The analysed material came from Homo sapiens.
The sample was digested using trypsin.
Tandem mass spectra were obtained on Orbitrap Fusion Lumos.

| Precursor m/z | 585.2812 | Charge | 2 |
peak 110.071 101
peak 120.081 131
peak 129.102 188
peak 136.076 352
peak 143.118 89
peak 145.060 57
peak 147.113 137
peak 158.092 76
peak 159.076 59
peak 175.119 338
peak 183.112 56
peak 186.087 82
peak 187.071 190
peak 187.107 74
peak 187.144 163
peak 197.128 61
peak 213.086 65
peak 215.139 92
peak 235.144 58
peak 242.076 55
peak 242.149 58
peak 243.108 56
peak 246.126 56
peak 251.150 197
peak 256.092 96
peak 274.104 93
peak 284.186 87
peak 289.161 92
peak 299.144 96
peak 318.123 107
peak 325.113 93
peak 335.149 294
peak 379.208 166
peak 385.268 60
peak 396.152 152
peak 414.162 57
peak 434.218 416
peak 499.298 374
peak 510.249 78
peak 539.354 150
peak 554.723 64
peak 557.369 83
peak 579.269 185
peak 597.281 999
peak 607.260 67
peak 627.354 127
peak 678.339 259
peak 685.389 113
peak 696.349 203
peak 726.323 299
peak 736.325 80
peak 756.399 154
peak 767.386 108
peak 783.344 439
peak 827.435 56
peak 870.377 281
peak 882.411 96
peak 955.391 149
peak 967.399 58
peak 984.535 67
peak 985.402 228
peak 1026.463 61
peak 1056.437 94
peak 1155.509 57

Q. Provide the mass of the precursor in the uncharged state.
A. M = (m/z − 1.00728) × 2 = 1168.548 Da.

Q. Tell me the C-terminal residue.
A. Arginine, written R.

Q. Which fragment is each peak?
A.
158.092 y1-NH3
175.119 y1
256.092 b3
289.161 y3
325.113 b4-H2O
396.152 b5-H2O
414.162 b5
499.298 y5
627.354 y6
756.399 y7
827.435 y8

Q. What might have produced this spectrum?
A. (pyro)-QGSSAEQPLGGR
Confidence: 0.99

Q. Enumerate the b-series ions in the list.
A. b3 and b5.

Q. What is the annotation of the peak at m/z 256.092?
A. The ion observed at m/z 256.092 is b3. It represents the first 3 residues (QGS), charge 1+.

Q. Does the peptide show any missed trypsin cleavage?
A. None.

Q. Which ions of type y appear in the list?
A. y1, y3, y5, y6, y7 and y8.